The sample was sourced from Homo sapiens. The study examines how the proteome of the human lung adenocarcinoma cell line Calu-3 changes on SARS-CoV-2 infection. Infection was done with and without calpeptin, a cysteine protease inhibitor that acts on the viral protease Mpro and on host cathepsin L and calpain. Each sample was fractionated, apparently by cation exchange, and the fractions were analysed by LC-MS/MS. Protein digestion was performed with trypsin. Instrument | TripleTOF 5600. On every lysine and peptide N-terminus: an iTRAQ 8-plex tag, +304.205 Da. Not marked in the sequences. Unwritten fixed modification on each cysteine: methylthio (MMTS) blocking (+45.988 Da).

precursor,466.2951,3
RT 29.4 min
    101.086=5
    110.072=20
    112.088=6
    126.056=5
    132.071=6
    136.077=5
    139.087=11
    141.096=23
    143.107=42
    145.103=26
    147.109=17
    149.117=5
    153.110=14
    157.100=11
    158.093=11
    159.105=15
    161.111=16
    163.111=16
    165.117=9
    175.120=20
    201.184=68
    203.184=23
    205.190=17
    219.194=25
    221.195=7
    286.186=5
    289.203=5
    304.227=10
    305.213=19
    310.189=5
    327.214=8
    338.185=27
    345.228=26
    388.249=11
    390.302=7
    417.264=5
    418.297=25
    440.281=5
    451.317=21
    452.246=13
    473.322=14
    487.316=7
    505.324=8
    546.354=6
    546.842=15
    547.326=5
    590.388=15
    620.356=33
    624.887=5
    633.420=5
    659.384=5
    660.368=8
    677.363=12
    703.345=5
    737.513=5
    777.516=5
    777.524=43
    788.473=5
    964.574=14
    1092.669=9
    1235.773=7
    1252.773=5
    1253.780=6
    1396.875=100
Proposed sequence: LSDGIRK (highly likely, 85%); or anything else (less likely, 15%)
Mods: only the fixed ones
Formula: C47[13C]14H109N17[15N]2O17
Mass error: -1.8 ppm
Explained intensity: 30%
Bonds covered: 4 of 6
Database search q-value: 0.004
Fragment assignments:
    101.086=5 none
    110.072=20 none
    112.088=6 imm. R-17
    126.056=5 none
    132.071=6 none
    136.077=5 none
    139.087=11 none
    141.096=23 none
    143.107=42 none
    145.103=26 none
    147.109=17 none
    149.117=5 none
    153.110=14 none
    157.100=11 none
    158.093=11 none
    159.105=15 none
    161.111=16 none
    163.111=16 none
    165.117=9 none
    175.120=20 none
    201.184=68 none
    203.184=23 none
    205.190=17 none
    219.194=25 none
    221.195=7 none
    286.186=5 none
    289.203=5 none
    304.227=10 none
    305.213=19 intact tag
    310.189=5 none
    327.214=8 none
    338.185=27 none
    345.228=26 none
    388.249=11 none
    390.302=7 a1
    417.264=5 none
    418.297=25 b1
    440.281=5 none
    451.317=21 y1
    452.246=13 none
    473.322=14 none
    487.316=7 b2-18
    505.324=8 b2
    546.354=6 none
    546.842=15 none
    547.326=5 none
    590.388=15 y2-17
    620.356=33 b3
    624.887=5 none
    633.420=5 none
    659.384=5 none
    660.368=8 none
    677.363=12 none
    703.345=5 none
    737.513=5 none
    777.516=5 none
    777.524=43 y4
    788.473=5 none
    964.574=14 none
    1092.669=9 none
    1235.773=7 none
    1252.773=5 none
    1253.780=6 none
    1396.875=100 parent